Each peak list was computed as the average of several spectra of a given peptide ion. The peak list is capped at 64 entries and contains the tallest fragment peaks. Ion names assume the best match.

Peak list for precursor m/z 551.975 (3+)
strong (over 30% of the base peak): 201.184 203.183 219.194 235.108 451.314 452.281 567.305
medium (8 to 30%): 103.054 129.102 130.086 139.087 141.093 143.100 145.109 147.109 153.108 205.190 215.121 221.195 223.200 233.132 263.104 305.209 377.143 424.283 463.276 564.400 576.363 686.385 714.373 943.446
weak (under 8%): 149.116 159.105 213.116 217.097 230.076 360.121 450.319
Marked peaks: cleaved tag 305.209; int DFN 377.143; a1+ 424.283; y1+ 451.314; b1+ 452.281; y2+ 564.400; b2+ 567.305; a3+ 686.385; b3+ 714.373; b5+ 943.446
Proposed sequence: (+304.21)-FDFNDFLK(+304.21), very high, 99%
Monoisotopic mass: 1652.9024 Da
Matched intensity: 39%
Bonds covered: 6 of 7
Protein match: Signal recognition particle subunit SRP54, chloroplastic (FFC, P37107)
Protein positions: 403-410
Order taken from the database: N4-D5

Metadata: Species: Arabidopsis thaliana. MS/MS fragmentation: HCD.